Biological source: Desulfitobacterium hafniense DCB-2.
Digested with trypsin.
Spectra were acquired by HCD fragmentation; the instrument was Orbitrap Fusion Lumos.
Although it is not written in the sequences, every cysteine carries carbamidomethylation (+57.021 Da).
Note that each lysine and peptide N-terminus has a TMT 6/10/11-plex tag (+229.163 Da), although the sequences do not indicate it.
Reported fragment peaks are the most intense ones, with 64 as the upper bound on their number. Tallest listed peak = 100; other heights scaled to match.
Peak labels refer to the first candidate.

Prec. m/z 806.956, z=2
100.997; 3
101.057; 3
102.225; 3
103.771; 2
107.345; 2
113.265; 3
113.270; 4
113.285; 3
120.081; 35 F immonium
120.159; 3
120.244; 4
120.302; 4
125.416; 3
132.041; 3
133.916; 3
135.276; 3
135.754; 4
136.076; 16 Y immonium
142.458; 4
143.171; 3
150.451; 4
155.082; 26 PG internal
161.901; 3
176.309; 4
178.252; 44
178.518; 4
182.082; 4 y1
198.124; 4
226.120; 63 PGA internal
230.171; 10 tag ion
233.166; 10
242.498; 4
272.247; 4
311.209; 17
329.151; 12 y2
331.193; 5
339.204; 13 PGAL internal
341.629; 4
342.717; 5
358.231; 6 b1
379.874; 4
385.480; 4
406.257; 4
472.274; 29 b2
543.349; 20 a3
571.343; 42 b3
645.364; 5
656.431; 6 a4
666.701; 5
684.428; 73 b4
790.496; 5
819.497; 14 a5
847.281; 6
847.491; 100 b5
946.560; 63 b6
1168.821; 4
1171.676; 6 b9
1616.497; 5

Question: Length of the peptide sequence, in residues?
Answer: Residue count: 12.

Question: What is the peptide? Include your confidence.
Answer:
1. QNVLYVPGALFY: firm, 99%

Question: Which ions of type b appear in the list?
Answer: b1, b2, b3, b4, b5, b6 and b9.

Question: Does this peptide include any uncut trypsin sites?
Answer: No, none.

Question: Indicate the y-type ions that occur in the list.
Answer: y1 and y2.